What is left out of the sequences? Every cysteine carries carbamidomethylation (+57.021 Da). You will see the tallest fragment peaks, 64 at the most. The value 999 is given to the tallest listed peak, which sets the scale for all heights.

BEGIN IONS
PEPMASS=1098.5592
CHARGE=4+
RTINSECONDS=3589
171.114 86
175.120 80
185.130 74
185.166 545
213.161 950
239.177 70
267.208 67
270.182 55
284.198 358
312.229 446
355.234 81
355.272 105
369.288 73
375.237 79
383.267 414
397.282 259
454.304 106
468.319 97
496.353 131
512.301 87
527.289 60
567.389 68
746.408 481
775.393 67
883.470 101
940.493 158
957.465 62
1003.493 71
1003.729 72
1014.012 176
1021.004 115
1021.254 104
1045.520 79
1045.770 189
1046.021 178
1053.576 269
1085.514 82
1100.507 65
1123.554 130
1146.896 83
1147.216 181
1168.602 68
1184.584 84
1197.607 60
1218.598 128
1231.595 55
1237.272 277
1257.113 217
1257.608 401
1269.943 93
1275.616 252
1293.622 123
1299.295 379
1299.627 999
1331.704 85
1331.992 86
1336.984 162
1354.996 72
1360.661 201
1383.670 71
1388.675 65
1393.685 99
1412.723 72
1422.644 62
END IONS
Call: VLVALADGTLAIFHRGEDGQWDLSNYHLMDLGHPHHSIR
Confidence: 0.99
Other possibilities: none close
PTMs: none; Chemical formula: C196H296N58O56S; Calculated mass: 4390.1818 Da; Error: +5.9 ppm; Explained intensity: 81%; Bonds covered: 22 of 38; Protein match: C-Jun-amino-terminal kinase-interacting protein 3 (MAPK8IP3, Q9UPT6); Residues the ladder does not order: V1-L2, G8-T9, A11-I12, F13-D18, G19-D22, S24-Y26, L28-M29, P34-H35, S37-I38
Interpreted peaks: int(VA) = 171.114 | y(1) = 175.120 | int(AL) = 185.130 | a(2) = 185.166 | b(2) = 213.161 | int(LVA) = 284.198 | b(3) = 312.229 | int(VALA) = 355.234 | a(4) = 355.272 | y(3) = 375.237 | b(4) = 383.267 | int(LVAL) = 397.282 | b(5) = 496.353 | y(4) = 512.301 | y(9)++ = 527.289 | b(6) = 567.389 | y(6) = 746.408 | y(13)++ = 775.393 | y(7) = 883.470 | y(8) = 940.493 | y(16)++ = 957.465 | y(17)++ = 1014.012 | y(37)++++ = 1045.520 | y(37)++++ isotope = 1045.770 | y(37)++++ 2nd isotope = 1046.021 | y(9) = 1053.576 | y(27)+++ = 1085.514 | y(29)+++ = 1146.896 | y(10) = 1168.602 | y(30)+++ = 1184.584 | y(32)+++ = 1237.272 | y(21)++ = 1257.113 | y(21)++ isotope = 1257.608 | y(33)+++ = 1275.616 | y(34)+++ = 1299.295 | y(34)+++ isotope = 1299.627 | y(35)+++ = 1336.984 | y(36)+++ = 1360.661 | y(37)+++ = 1393.685 | y(12) = 1412.723

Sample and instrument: The sample originates from Homo sapiens. The proteins had been digested by trypsin. Acquired with HCD fragmentation.